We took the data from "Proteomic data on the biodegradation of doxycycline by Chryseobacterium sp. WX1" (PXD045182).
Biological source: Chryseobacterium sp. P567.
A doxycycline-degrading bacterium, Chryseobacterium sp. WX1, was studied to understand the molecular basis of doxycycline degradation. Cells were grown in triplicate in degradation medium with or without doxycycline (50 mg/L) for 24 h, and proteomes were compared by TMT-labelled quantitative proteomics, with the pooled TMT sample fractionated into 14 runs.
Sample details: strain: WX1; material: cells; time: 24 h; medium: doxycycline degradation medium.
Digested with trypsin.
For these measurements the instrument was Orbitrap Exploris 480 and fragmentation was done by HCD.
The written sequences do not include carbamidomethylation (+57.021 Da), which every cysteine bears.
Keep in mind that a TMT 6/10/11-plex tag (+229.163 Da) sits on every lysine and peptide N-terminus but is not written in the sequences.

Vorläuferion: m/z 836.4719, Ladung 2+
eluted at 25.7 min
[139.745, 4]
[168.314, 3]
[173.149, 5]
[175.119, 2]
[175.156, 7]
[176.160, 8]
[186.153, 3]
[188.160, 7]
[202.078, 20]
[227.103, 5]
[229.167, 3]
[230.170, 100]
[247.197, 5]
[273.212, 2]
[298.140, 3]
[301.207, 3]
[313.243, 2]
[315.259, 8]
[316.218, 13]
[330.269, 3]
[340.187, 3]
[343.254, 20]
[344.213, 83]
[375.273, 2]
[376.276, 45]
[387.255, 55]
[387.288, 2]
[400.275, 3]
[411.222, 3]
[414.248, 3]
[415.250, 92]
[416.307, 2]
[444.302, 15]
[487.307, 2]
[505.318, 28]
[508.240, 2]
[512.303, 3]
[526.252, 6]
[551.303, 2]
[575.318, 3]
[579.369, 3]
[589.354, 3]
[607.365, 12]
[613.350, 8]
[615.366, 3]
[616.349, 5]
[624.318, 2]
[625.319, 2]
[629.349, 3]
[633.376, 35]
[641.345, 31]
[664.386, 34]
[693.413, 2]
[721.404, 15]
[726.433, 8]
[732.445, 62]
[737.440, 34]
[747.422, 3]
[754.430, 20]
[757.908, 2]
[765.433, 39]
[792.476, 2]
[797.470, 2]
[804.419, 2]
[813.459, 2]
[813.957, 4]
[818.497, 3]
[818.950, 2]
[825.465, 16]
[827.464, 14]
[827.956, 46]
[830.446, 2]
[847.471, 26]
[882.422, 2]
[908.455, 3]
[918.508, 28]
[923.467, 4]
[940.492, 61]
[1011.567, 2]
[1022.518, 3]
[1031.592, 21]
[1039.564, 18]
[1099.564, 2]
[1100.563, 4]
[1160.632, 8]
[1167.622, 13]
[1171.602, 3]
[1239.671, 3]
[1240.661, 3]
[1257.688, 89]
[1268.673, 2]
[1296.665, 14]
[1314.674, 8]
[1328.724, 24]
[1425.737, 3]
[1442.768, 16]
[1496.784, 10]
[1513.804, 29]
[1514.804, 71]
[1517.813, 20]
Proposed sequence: NAPELADVQEK - 0.99
Mods: only the fixed ones
Elemental formula: C67[13C]8H124N16[15N]2O24
Theoretical neutral mass: 1670.9245 Da
Share of listed intensity explained: 68%
Bond coverage: 10 of 10
Precursor neutral mass: 1670.929 Da
Peaks accounted for: 227.10 -> int. PE; 230.17 -> whole tag; 298.14 -> int. APE; 316.22 -> a1; 340.19 -> int. PEL; 344.21 -> b1; 376.28 -> y1; 387.26 -> a2; 411.22 -> int. APEL; 415.25 -> b2; 487.31 -> y2-H2O; 505.32 -> y2; 512.30 -> b3; 526.25 -> int. PELAD; 613.35 -> a4; 615.37 -> y3-H2O; 616.35 -> y3-NH3; 624.32 -> b4-NH3; 625.32 -> int. PELADV; 629.35 -> y9++; 633.38 -> y3; 641.35 -> b4; 726.43 -> a5; 732.45 -> y4; 754.43 -> b5; 797.47 -> a6; 825.47 -> b6; 827.46 -> precursor-H2O++; 827.96 -> precursor-NH3++; 830.45 -> y5-NH3; 847.47 -> y5; 918.51 -> y6; 923.47 -> b7-NH3; 940.49 -> b7; 1011.57 -> a8; 1031.59 -> y7; 1039.56 -> b8; 1160.63 -> y8; 1167.62 -> b9; 1239.67 -> y9-H2O; 1240.66 -> y9-NH3; 1257.69 -> y9; 1268.67 -> a10; 1296.67 -> b10; 1328.72 -> y10